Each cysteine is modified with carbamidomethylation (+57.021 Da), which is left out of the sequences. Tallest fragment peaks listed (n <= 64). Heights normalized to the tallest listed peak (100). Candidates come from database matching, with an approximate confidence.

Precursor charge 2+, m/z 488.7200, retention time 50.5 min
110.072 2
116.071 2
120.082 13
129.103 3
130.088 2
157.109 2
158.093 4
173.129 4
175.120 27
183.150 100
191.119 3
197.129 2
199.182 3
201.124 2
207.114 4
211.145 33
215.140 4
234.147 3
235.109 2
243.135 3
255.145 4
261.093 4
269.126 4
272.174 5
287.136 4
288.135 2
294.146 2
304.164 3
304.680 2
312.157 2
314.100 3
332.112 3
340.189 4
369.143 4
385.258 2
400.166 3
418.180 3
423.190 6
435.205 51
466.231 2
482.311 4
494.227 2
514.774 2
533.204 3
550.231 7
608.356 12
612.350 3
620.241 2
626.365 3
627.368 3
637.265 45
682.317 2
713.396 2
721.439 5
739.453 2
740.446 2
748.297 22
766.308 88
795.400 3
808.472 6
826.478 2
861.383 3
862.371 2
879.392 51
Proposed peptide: PLESDMER (0.90)
Modifications: none
Formula: C39H65N11O16S
Monoisotopic mass: 975.4331 Da
Share of listed intensity explained: 78%
Taxon: Homo sapiens
Neutral mass: 975.425 Da
Residues the ladder does not order: none
Peak assignments: 183.150 a2, 766.308 y6, 879.392 y7, 435.205 y3, 637.265 y5, 211.145 b2, 175.120 y1, 748.297 y6-H2O, 550.231 y4, 287.136 y2-NH3, 158.093 y1-NH3, 215.140 internal LE-CO, 340.189 b3, 261.093 internal ME, 332.112 internal ESD, 861.383 y7-H2O, 418.180 y3-NH3, 304.164 y2, 314.100 internal ESD-H2O, 533.204 y4-NH3, 243.135 internal LE, 862.371 y7-NH3, 620.241 y5-NH3, 157.109 y1-H2O

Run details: Species: Homo sapiens. Method used for fragmentation: HCD.